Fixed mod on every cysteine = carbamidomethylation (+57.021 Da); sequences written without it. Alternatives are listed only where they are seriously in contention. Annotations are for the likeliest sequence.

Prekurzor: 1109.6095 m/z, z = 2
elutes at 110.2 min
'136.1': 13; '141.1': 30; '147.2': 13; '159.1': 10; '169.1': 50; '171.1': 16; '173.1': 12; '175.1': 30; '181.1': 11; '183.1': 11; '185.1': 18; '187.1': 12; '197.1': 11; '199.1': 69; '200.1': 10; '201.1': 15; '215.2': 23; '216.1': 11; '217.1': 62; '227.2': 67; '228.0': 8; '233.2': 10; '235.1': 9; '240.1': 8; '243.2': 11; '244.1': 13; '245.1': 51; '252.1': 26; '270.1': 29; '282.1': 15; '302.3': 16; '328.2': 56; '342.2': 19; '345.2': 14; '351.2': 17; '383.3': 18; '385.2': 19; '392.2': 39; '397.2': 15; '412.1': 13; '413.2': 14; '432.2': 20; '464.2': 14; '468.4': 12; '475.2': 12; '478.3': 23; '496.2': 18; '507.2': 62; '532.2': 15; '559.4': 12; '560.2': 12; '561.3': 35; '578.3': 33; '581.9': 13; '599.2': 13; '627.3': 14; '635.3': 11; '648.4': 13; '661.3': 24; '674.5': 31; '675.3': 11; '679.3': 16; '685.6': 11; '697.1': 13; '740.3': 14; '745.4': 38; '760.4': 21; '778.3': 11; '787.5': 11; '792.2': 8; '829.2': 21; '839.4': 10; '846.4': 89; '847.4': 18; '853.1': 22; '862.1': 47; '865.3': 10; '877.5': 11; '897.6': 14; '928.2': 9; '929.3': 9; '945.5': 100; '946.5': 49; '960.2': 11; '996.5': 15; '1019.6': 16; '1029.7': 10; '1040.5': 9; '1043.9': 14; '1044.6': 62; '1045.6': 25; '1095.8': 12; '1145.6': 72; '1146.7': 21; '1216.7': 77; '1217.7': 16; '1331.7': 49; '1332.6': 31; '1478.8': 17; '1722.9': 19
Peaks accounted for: 945.5 (y9) | 846.4 (y8) | 1216.7 (y12) | 1145.6 (y11) | 199.1 (a2) | 227.2 (b2) | 1044.6 (y10) | 328.2 (b3) | 1331.7 (y13) | 946.5 (y9 13C) | 862.1 (y16^2+) | 745.4 (y7) | 561.3 (y5) | 674.5 (y6) | 1332.6 (y13 13C) | 175.1 (y1) | 270.1 (y2-H2O) | 1045.6 (y10 13C) | 478.3 (b5-H2O) | 1146.7 (y11 13C) | 432.2 (y4) | 1722.9 (y16) | 496.2 (b5) | 847.4 (y8 13C) | 1478.8 (y14) | 1217.7 (y12 13C) | 996.5 (y19^2+) | 397.2 (a4) | 345.2 (y3) | 897.6 (y17^2+) | 740.3 (b7 or y14^2+) | 468.4 (a5) | 675.3 (y6 13C)
Assignment: LLTPAPFFDATVVTAIESGLR 99%
Modifications: none
Elemental formula: C103H164N24O30
Error: -0.0 ppm
Bond coverage: 17 of 20
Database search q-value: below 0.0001
Species: Mycolicibacterium smegmatis
Precursor neutral mass: 2217.204 Da

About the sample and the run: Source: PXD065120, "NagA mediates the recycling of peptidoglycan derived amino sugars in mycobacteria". Sampled organism(s): Mycolicibacterium smegmatis. Conditions of this sample: material: whole cells; medium: Middlebrook 7H9; time: mid-exponential phase (OD600 0.8); genotype: nagA deletion mutant. Digestion: trypsin. MS instrument: Orbitrap Fusion. The fragment scans are low resolution (about ±0.5 m/z).